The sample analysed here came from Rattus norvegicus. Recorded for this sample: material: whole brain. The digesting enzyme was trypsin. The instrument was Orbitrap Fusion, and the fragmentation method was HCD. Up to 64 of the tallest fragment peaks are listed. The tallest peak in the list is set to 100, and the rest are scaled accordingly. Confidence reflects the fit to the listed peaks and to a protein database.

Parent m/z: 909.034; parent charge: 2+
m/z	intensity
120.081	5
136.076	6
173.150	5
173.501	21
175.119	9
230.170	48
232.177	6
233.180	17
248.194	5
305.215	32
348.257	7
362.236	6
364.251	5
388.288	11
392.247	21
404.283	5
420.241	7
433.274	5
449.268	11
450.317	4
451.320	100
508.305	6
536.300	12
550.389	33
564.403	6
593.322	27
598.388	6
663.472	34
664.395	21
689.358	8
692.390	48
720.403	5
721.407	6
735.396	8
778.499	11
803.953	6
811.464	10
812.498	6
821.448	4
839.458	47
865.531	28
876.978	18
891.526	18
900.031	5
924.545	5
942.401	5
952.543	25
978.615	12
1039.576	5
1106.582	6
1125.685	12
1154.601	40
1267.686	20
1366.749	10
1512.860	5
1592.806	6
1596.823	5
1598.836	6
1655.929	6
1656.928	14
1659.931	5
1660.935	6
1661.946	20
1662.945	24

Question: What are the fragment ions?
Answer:
- y1 +K(tmtpro), 451.32
- y2 +V, 550.39
- y3 +I, 663.47
- y4 +D, 778.50
- y5 +S, 865.53
- y6 +I, 978.62
- y7 +F, 1125.69
- b1 +(tmtpro)-S, 392.25
- b2 +G, 449.27
- b3 +S, 536.30
- b4 +G, 593.32
- b5 +V, 692.39
- b6 +F, 839.46
- b7 +I, 952.54
- b8 +S, 1039.58
- b9 +D, 1154.60
- b10 +I, 1267.69
- b11 +V, 1366.75
- b6-H2O, 821.45
- a1, 364.25
- a3, 508.31
- a5, 664.40
- a6, 811.46
- a7, 924.55
- precursor-H2O++, 900.03
- immonium F, 120.08
- whole tag, 305.22

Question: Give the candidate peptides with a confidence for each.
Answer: (tmtpro)-SGSGVFISDIVK(tmtpro)
Certainty: confident

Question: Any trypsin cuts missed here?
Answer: Missed sites: 0.

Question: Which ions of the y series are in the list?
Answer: y1, y2, y3, y4, y5, y6 and y7.